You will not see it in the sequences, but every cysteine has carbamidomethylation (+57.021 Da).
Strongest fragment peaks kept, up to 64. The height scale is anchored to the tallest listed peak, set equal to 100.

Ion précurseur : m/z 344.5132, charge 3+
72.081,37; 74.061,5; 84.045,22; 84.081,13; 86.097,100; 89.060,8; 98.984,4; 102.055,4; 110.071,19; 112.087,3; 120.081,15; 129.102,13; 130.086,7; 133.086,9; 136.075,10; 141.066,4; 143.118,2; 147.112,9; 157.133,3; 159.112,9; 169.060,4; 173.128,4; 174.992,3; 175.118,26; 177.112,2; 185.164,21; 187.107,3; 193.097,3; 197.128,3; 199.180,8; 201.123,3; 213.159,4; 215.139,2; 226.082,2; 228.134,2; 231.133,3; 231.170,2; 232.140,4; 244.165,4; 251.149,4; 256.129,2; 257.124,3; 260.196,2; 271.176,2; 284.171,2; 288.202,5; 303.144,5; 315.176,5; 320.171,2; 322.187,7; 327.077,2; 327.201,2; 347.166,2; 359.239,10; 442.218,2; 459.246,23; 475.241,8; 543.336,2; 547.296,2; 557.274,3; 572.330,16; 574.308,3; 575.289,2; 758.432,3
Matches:
1. EGSSVLHFR (99%)
Calculated monoisotopic mass: 1030.5196 Da
Mass error: -1.8 ppm
Intensity explained: 62%
Backbone bonds with an ion: 5 of 8
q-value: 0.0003
Protein match: Putative growth factor receptor-bound protein (G4VQT2)
Protein positions: 109-117
Taxon: Schistosoma mansoni
Neutral mass: 1030.518 Da
Fragment assignments:
- V immonium, 72.08
- E-H2O immonium, 84.05
- L/I immonium, 86.10
- a1, 102.06
- H immonium, 110.07
- R-NH3 immonium, 112.09
- F immonium, 120.08
- internal SV-CO, 159.11
- b2-H2O, 169.06
- y1, 175.12
- internal VL-CO, 185.16
- internal SV, 187.11
- internal VL, 213.16
- internal LH, 251.15
- y2, 322.19
- y3-NH3, 442.22
- y3, 459.25
- y4, 572.33
- y6, 758.43

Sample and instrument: The sample was prepared from Schistosoma mansoni. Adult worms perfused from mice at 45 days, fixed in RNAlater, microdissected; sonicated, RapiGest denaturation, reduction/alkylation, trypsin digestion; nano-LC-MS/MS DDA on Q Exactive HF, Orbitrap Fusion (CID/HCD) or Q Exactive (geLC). Conditions of this sample: material: male posterior third (back end); time: adult, 45 days after mouse infection; sex: male. The protease used was trypsin.